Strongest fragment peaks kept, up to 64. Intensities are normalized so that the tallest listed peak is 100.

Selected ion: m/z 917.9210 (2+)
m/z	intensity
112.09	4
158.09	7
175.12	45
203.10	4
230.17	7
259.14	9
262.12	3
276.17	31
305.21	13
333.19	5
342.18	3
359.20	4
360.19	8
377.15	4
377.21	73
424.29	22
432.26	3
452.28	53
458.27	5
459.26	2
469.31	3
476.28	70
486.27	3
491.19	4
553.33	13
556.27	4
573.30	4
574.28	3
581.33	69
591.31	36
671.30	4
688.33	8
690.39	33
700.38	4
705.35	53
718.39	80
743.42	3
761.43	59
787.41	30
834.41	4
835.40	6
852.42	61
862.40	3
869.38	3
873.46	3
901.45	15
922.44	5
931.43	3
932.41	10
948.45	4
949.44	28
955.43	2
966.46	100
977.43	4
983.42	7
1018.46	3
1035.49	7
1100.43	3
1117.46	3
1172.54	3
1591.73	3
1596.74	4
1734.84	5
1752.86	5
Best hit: [TMTpro]-FEHC[Trioxidation]NFNDVTTR [90%]
Calculated mass: 1833.8277 Da
Source protein: CD59 glycoprotein (CD59, P13987)
Taxon: Homo sapiens
Order not shown by the fragments: none
Peak identities: 175.12 [y1], 276.17 [y2], 377.21 [y3], 476.28 [y4], 591.31 [y5], 705.35 [y6], 852.42 [y7], 966.46 [y8], 1117.46 [y9], 452.28 [b1], 581.33 [b2], 718.39 [b3], 869.38 [b4], 983.42 [b5], 158.09 [y1-NH3], 259.14 [y2-NH3], 359.20 [y3-H2O], 360.19 [y3-NH3], 458.27 [y4-H2O], 459.26 [y4-NH3], 573.30 [y5-H2O], 574.28 [y5-NH3], 688.33 [y6-NH3], 834.41 [y7-H2O], 835.40 [y7-NH3], 948.45 [y8-H2O], 949.44 [y8-NH3], 1100.43 [y9-NH3], 700.38 [b3-H2O], 424.29 [a1], 553.33 [a2], 690.39 [a3], 955.43 [a5], 203.10 [internal-TT], 262.12 [internal-NF], 377.15 [internal-FND], 491.19 [internal-NFND], 112.09 [immonium R-NH3], 305.21 [cleaved tag]

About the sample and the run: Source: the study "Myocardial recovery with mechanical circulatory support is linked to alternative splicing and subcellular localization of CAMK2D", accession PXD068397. Sample from Homo sapiens. Protease used: trypsin. Mass spectrometer used: Q Exactive HF-X. Fragments with a clear isotope pattern were recalculated as singly charged ions.